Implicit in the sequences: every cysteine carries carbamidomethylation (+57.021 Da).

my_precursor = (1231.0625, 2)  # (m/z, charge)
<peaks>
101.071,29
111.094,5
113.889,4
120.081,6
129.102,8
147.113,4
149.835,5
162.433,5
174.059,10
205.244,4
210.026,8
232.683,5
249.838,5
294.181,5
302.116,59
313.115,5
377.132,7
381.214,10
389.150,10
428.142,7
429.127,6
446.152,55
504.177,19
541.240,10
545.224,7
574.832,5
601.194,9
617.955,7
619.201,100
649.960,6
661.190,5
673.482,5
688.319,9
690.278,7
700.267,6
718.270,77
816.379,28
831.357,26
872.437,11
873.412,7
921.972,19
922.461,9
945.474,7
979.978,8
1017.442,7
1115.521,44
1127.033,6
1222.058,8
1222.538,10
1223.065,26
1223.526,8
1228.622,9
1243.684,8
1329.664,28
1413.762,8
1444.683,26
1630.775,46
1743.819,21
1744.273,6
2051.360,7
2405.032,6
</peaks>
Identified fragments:
- imm Q, 101.071
- imm F, 120.081
- y1-H2O, 129.102
- y1, 147.113
- b1, 174.059
- y2, 294.181
- b2, 302.116
- y3, 381.214
- b3, 389.150
- int. QSDD, 446.152
- b4, 504.177
- y4, 541.240
- b5-H2O, 601.194
- b5, 619.201
- y5, 688.319
- a6, 690.278
- b6-H2O, 700.267
- b6, 718.270
- y6, 816.379
- b7, 831.357
- y14(2+), 872.437
- y15(2+), 921.972
- b8, 1017.442
- y9, 1115.521
- precursor-H2O(2+), 1222.058
- precursor-NH3(2+), 1222.538
- y10, 1228.622
- y11, 1329.664
- y12, 1444.683
- y13, 1630.775
- y14, 1743.819
Possible sequences: {"[Acetyl]-MQSDDVIWDTLGNKQFCSFK": "near certain, 99%"}
Mods: acetylation on the N-terminus
Calculated monoisotopic mass: 2460.1090 Da
Bond coverage: 17 of 19
Taxon: Homo sapiens
Neutral mass: 2460.110 Da
Residues the ladder does not order: G12-K14

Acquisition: Species: Homo sapiens. Sample details: material: UPS1 protein standard spike-in; dose: 600 fmol UPS1; method: Q Exactive shotgun LC-MS/MS. Peptides were generated by digestion with trypsin. Fragmentation | HCD.